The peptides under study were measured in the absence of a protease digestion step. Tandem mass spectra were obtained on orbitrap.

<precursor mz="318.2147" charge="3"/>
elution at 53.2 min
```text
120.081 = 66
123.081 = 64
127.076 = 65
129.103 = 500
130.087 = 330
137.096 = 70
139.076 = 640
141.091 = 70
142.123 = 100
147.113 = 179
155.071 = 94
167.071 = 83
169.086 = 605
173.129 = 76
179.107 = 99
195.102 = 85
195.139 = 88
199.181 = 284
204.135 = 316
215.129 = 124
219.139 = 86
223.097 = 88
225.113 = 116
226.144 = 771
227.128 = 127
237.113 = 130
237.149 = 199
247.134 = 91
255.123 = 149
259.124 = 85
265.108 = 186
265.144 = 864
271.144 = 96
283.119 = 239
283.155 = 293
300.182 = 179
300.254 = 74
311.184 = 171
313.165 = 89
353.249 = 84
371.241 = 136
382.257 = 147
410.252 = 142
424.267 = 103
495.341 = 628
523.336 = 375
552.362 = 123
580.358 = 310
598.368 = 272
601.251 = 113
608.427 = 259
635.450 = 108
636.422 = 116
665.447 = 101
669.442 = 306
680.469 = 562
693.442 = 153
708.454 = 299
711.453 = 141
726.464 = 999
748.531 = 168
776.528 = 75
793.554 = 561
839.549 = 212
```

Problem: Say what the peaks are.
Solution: y1+ at 147.113, y2+ at 204.135, y6+ at 669.442, y7+ at 726.464, y8+ at 839.549, b6+ at 636.422, y1-H2O+ at 129.103, y1-NH3+ at 130.087, a2+ at 199.181, a6+ at 608.427

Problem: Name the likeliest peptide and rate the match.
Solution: LLGPRVIGK - near certain, 99%

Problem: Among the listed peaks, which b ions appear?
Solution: b6.

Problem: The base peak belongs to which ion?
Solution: m/z: 726.464 | Ion: y7+ | Description: the last 7 residues (GPRVIGK), charge 1+

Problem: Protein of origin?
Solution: Ciliary microtubule associated protein 1B (CIMAP1B, A8MYP8), residues 149 to 157.

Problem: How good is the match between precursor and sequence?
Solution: The calculated value is m/z 318.2149, and the resulting error is -0.7 ppm.